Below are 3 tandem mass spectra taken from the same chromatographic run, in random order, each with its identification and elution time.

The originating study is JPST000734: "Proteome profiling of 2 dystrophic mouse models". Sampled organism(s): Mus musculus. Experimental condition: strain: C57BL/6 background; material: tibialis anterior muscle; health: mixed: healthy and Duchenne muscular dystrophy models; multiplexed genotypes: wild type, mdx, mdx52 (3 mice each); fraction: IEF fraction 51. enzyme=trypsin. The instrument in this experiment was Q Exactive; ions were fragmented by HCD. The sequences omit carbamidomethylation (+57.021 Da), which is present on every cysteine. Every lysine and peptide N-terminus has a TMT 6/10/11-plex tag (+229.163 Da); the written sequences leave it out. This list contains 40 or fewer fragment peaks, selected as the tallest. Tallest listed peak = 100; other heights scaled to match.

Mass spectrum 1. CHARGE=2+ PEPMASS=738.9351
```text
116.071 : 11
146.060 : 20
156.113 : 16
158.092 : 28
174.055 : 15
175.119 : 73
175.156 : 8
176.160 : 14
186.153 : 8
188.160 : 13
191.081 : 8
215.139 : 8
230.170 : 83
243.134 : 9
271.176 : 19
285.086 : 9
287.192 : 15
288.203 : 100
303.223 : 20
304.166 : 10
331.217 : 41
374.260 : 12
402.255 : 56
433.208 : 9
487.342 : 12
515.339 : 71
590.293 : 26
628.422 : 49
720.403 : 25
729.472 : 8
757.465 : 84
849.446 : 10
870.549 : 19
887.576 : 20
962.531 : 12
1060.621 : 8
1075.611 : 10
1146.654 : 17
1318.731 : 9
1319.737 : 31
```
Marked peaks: 175.119: y(1) | 288.203: y(2) | 720.403: y(5) | 849.446: y(6) | 962.531: y(7) | 1075.611: y(8) | 1146.654: y(9) | 331.217: b(1) | 402.255: b(2) | 515.339: b(3) | 628.422: b(4) | 757.465: b(5) | 870.549: b(6) | 1060.621: b(7) | 158.092: y(1)-NH3 | 271.176: y(2)-NH3 | 590.293: y(4)-NH3 | 303.223: a(1) | 374.260: a(2) | 487.342: a(3) | 729.472: a(5) | 215.139: internal LE-CO | 243.134: internal LE | 304.166: internal LW[+3.9949] | 433.208: internal ELW[+3.9949] | 230.170: cleaved tag
Proposed peptides:
1. TALLELW[+3.9949]ELR (90%)
Eluted at 58.4 min

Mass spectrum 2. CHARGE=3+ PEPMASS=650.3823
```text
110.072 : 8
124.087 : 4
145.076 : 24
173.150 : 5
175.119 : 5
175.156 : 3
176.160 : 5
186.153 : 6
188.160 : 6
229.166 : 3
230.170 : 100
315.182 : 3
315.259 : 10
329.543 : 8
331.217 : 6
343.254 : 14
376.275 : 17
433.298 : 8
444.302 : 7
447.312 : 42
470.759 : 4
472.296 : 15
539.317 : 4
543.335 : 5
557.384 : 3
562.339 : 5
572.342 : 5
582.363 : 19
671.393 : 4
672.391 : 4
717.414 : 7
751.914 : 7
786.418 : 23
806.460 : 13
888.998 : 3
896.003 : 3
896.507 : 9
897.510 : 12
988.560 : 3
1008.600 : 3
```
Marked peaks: 376.275: y(1) | 447.312: y(2) | 562.339: y(3) | 806.460: y(5) | 582.363: y(6)(2+) | 343.254: b(1) | 472.296: b(2) | 543.335: b(3) | 671.393: b(4) | 786.418: b(5) | 572.342: b(6)(2+) | 751.914: b(9)(2+) | 315.259: a(1) | 444.302: a(2) | 672.391: internal AQN[+0.9840]K | 717.414: internal N[+0.9840]KPF | 230.170: cleaved tag
Proposed peptides:
1. IEAQN[+0.9840]KPFDAK (99%)
Eluted at 36.1 min

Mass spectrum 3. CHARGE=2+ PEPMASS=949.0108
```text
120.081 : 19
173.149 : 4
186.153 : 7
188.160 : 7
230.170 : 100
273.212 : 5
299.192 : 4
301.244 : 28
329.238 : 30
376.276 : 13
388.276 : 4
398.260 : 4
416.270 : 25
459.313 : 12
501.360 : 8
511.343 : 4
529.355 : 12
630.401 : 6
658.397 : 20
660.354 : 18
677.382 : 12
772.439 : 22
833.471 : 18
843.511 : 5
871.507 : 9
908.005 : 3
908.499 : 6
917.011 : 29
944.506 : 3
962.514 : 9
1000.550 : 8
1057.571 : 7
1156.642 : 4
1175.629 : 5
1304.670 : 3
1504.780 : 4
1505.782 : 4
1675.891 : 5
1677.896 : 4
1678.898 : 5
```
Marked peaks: 376.276: y(1) | 329.238: b(1) | 416.270: b(2) | 529.355: b(3) | 658.397: b(4) | 772.439: b(5) | 871.507: b(6) | 1000.550: b(7) | 1057.571: b(8) | 1156.642: b(9) | 459.313: y(2)-CH4SO | 677.382: y(3)-CH4SO | 833.471: y(5)-CH4SO | 962.514: y(6)-CH4SO | 1175.629: y(8)-CH4SO | 1304.670: y(9)-CH4SO | 1504.780: y(11)-CH4SO | 398.260: b(2)-H2O | 511.343: b(3)-H2O | 301.244: a(1) | 388.276: a(2) | 501.360: a(3) | 630.401: a(4) | 843.511: a(6) | 917.011: precursor-CH4SO(2+) | 230.170: cleaved tag | 1505.782: y(11)-CH4SO M+1
Proposed peptides:
1. VSLENVEGVW[+31.9898]M[+15.9949]K (90%)
Eluted at 52.5 min